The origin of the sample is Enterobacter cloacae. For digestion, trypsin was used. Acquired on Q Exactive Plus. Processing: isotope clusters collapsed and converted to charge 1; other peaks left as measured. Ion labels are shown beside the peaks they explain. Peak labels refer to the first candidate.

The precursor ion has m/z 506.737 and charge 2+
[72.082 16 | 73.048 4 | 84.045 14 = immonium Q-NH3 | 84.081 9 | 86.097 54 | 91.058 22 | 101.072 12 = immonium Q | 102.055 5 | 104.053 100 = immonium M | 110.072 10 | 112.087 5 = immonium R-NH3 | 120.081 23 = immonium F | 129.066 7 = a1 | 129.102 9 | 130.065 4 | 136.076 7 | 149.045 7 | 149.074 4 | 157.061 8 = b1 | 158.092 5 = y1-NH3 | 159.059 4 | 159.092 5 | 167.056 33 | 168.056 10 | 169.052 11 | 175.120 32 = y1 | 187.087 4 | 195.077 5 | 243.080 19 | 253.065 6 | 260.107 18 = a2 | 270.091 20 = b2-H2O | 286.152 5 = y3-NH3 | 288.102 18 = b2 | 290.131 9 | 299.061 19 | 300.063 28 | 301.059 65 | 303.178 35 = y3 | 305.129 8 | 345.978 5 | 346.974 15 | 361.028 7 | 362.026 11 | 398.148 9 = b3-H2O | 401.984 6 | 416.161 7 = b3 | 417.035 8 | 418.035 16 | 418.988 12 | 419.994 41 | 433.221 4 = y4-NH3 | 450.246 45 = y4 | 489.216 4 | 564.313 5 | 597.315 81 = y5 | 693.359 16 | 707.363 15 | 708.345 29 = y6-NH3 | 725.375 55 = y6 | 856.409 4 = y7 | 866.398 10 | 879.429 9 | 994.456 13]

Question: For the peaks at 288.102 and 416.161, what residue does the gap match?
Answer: The difference is 128.059, which corresponds to glutamine (Q), residue mass 128.059.

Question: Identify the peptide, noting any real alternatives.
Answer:
- (fo)-QMQFFGAR, 90%

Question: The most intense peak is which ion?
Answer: The signal at m/z 104.053 is annotated immonium M: the immonium ion of methionine.